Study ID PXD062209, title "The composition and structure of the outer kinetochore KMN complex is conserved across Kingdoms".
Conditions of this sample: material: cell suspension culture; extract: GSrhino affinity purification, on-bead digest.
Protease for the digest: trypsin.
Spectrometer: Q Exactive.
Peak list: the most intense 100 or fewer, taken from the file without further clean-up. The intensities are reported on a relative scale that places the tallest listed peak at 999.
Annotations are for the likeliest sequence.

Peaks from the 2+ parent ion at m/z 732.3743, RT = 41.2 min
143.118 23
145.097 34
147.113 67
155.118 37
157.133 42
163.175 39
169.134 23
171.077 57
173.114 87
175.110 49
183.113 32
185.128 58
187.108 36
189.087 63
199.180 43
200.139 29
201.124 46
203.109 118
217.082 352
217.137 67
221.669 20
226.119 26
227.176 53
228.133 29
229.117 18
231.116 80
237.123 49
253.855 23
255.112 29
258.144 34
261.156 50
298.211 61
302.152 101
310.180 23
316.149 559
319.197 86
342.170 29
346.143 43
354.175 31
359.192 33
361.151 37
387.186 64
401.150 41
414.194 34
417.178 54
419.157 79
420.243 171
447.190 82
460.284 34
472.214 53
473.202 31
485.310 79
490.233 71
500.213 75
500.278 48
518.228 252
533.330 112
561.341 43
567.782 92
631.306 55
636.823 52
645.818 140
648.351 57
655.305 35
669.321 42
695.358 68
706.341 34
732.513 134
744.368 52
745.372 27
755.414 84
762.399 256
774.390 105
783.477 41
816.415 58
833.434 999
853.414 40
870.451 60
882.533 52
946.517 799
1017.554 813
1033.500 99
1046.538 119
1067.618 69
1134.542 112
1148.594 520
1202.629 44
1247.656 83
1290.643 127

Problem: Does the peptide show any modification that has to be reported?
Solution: No.

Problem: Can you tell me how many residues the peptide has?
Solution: 14 residues long.

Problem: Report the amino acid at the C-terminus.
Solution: K, that is, lysine.

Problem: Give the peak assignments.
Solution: 147.113 [y1], 157.133 [internal AI-CO], 185.128 [internal AI], 189.087 [a2], 200.139 [y2-H2O], 201.124 [y2-NH3], 217.082 [b2], 229.117 [internal DL], 231.116 [internal VM], 302.152 [internal VMA], 316.149 [b3], 319.197 [y3], 346.143 [internal DVM], 414.194 [internal IAND], 417.178 [internal DVMA], 420.243 [y4], 447.190 [b4], 490.233 [a5], 500.213 [b5-H2O], 500.278 [y10-H2O^2], 518.228 [b5], 533.330 [y5], 631.306 [b6], 648.351 [y6], 762.399 [y7], 816.415 [y8-NH3], 833.434 [y8], 946.517 [y9], 1017.554 [y10], 1148.594 [y11], 1247.656 [y12]

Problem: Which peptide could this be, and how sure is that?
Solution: TDVMAIANDLTTAK (0.99)

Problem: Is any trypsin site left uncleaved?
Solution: The peptide contains none.

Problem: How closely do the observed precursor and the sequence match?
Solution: The m/z calculates to 732.3741, so the error is +0.2 ppm.

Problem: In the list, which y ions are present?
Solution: y1, y3, y4, y5, y6, y7, y8, y9, y10, y11 and y12.

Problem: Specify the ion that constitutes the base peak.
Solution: What appears at m/z 833.434 is y8, namely the last 8 residues (ANDLTTAK), charge 1+.